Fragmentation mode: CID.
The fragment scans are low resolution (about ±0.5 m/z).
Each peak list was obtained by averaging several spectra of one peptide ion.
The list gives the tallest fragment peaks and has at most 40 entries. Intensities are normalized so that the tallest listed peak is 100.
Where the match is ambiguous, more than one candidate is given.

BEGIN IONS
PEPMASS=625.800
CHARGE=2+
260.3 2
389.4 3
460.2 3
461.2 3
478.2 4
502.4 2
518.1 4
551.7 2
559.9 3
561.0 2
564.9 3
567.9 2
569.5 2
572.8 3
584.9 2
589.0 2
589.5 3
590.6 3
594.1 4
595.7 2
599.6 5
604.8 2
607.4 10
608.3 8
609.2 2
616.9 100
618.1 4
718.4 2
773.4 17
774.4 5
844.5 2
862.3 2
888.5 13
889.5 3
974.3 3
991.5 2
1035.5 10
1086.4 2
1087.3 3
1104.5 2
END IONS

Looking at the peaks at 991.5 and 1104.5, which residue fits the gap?
The residue matching the gap of 113.0 is leucine or isoleucine (L/I), residue mass 113.1.

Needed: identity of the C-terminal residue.
Lysine [K].

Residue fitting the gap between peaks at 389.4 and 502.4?
The observed gap, 113.0, agrees with the residue mass of leucine or isoleucine (L/I), 113.1.

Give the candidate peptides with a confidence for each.
NTM[Oxidation]DPSSLEIK
How sure: 0.99
Alternative assignments: none

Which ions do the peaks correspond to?
260.3 (y2) | 389.4 (y3) | 460.2 (b4-H2O) | 461.2 (b4-NH3) | 478.2 (b4) | 502.4 (y4) | 589.5 (y5) | 616.9 (prec-H2O++) | 773.4 (y7) | 774.4 (y7 13C) | 844.5 (b8-H2O) | 862.3 (b8) | 888.5 (y8) | 889.5 (y8 13C) | 974.3 (b9-NH3) | 991.5 (b9) | 1035.5 (y9) | 1104.5 (b10)

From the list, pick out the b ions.
b4, b8, b9 and b10.

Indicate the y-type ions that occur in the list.
y2, y3, y4, y5, y7, y8 and y9.